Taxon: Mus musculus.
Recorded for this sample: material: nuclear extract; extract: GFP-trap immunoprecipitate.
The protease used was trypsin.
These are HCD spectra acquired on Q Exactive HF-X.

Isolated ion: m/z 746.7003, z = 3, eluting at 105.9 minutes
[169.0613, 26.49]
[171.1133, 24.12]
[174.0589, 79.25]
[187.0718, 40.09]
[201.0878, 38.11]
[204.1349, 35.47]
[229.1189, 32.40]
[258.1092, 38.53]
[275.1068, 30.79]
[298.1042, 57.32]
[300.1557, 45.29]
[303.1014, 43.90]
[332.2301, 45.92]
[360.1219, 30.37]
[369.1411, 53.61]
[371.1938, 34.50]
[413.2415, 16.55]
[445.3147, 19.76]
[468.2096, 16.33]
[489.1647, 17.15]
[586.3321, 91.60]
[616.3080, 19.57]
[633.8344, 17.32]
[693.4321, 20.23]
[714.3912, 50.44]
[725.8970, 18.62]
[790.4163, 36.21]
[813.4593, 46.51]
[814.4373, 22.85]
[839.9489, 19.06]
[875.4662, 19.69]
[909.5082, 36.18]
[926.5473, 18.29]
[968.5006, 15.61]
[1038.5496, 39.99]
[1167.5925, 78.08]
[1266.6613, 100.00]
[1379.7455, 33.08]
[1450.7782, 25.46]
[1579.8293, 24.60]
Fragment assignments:
204.1349 y2 +GK
332.2301 y3 +K
445.3147 y4 +I
693.4321 y6 +TF
909.5082 y8 +SE
1038.5496 y9 +E
1167.5925 y10 +E
1266.6613 y11 +V
633.8344 y11++
1379.7455 y12 +I
1450.7782 y13 +A
725.8970 y13++
1579.8293 y14 +E
790.4163 y14++
839.9489 y15++ +V
875.4662 y16++ +A
968.5006 y18++ +GE
174.0589 b1 +[Acetyl]-M
303.1014 b2 +E
360.1219 b3 +G
489.1647 b4 +E
275.1068 a2
169.0613 int. EG-H2O
171.1133 int. AV
187.0718 int. EG
201.0878 int. EA
229.1189 int. VE
258.1092 int. GEA
300.1557 int. EAV
371.1938 int. AVEA
413.2415 int. VEAI
Candidate peptides:
- [Acetyl]-MEGEAVEAIVEESETFIKGK (confidence 99%)
PTMs: acetylation on the N-terminus
Calculated mass: 2237.0773 Da
Error: +0.8 ppm
Explained intensity: 74%
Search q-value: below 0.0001
From protein: Transcriptional repressor CTCF (Ctcf, Q61164)
Location: 1-20
Observed mass: 2237.079 Da
Order taken from the database: S13-E14, T15-F16, G19-K20